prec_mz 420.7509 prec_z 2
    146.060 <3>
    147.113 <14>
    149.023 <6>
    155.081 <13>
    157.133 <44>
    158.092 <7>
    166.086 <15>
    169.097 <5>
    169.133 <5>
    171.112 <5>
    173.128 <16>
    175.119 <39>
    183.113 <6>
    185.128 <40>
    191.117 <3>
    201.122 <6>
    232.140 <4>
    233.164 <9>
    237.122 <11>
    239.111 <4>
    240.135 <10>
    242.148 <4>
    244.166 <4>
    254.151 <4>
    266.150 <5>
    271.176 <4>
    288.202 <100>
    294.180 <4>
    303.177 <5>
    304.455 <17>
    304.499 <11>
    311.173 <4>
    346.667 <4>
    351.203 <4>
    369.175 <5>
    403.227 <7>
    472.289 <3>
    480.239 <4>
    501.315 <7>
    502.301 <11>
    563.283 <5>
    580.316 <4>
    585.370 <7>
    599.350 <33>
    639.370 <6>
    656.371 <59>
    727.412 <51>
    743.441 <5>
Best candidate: IAGPVDIR
Certainty: near certain
Competing matches: -
Formula: C37H65N11O11; Cleavages seen: 7 of 7; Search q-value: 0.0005; Protein match: RNA-binding protein 12B (RBM12B, Q8IXT5); Order not shown by the fragments: none
Matched peaks: 175.12 y(1) | 288.20 y(2) | 403.23 y(3) | 502.30 y(4) | 599.35 y(5) | 656.37 y(6) | 727.41 y(7) | 185.13 b(2) | 242.15 b(3) | 158.09 y(1)-NH3 | 271.18 y(2)-NH3 | 157.13 a(2) | 155.08 internal GP | 254.15 internal GPV | 369.18 internal GPVD

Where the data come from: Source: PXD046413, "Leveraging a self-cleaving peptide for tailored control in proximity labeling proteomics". The sample was sourced from Homo sapiens. The sample: material: cells; extract: streptavidin pull-down of biotinylated proteins. Proteins were cut into peptides with trypsin. MS used: Q Exactive HF. Charge deconvolution was applied to those fragments whose charge was readable.